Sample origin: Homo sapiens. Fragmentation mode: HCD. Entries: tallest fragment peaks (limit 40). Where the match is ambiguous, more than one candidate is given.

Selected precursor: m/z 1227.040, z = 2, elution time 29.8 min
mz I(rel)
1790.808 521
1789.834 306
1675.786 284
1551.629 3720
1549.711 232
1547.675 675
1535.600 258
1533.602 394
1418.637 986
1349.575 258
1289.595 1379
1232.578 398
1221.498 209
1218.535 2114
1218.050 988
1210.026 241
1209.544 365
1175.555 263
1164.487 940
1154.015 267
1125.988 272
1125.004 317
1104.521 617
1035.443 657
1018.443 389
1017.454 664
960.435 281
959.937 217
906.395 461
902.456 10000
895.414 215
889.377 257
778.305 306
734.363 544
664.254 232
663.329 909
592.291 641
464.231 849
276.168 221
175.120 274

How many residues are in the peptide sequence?
Its length is 25 residues.

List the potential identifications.
#1 FGGGSEENKEEGGASDPAAAQGMTR, probability 99%

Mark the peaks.
175.120	y1
276.168	y2
464.231	y4
592.291	y5
663.329	y6
734.363	y7
902.456	y9
1104.521	y11
1175.555	y12
1232.578	y13
1289.595	y14
1418.637	y15
1547.675	y16
1675.786	y17
1789.834	y18
895.414	y18 2+
959.937	y19 2+
1125.004	y23 2+
664.254	b7
778.305	b8
906.395	b9
1035.443	b10
1164.487	b11
1221.498	b12
1349.575	b14
1551.629	b16
889.377	b9-NH3
1533.602	b16-H2O
1218.050	prec-H2O 2+
1218.535	prec-NH3 2+
960.435	y19 2+ M+1

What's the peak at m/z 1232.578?
The peak at m/z 1232.578 comes from y13, that is, the last 13 residues (GASDPAAAQGMTR), charge 1+.

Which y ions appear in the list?
y1, y2, y4, y5, y6, y7, y9, y11, y12, y13, y14, y15, y16, y17, y18, y19 and y23.